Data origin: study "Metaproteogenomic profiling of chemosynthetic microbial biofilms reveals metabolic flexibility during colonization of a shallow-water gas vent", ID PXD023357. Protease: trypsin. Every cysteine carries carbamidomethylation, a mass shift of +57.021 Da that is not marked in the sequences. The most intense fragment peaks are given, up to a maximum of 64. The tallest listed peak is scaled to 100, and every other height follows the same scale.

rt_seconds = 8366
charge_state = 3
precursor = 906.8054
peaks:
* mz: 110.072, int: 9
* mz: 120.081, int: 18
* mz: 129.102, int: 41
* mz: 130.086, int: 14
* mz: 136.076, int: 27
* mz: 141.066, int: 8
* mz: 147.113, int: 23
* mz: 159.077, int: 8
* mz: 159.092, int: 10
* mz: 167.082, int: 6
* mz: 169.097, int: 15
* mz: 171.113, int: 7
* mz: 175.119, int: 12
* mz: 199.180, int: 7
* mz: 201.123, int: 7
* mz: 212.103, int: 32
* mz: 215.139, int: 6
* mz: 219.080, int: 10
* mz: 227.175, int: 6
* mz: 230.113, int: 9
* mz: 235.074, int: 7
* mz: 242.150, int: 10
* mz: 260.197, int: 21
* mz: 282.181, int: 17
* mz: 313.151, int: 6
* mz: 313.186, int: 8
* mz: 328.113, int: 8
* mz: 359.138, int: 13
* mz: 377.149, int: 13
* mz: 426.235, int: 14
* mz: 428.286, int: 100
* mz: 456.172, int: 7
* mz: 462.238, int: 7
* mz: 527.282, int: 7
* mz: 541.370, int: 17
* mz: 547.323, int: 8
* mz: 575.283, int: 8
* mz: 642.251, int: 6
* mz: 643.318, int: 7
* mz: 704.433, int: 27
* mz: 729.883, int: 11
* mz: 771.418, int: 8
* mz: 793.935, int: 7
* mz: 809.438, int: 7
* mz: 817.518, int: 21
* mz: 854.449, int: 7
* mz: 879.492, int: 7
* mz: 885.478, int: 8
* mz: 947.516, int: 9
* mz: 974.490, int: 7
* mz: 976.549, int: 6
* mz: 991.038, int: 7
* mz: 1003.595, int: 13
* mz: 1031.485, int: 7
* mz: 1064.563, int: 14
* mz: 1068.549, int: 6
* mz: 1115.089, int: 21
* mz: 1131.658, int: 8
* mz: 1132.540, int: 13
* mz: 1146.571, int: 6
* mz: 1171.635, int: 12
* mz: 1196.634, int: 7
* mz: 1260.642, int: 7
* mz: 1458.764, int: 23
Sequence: TKM(ox)LTFSHGLKPDDQWLYLPALK (0.90)
Mods: oxidation on M3
Precursor mass error: -11.3 ppm
Explained intensity: 65%
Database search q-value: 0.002
Neutral mass: 2717.394 Da
Termini: one end was not made by the enzyme
Residues the ladder does not order: T1-M3, H8-L10, P12-D14, P20-A21
Matched peaks: 110.07: immonium H, 120.08: immonium F, 129.10: y1-H2O+, 130.09: y1-NH3+, 136.08: immonium Y, 147.11: y1+, 159.09: immonium W, 169.10: int(PA), 171.11: int(GL), 215.14: int(LT), 260.20: y2+, 282.18: int(LPA), 313.19: b3-CH4SO+, 328.11: int(PDD), 428.29: y4+, 456.17: int(PDDQ), 541.37: y5+, 642.25: int(PDDQW), 704.43: y6+, 729.88: y12++, 793.94: y13++, 817.52: y7+, 885.48: prec-CH4SO+++, 947.52: y16++, 991.04: y17++, 1003.60: y8+, 1064.56: y18++, 1115.09: y19++, 1131.66: y9+, 1171.64: y20++, 1458.76: y12+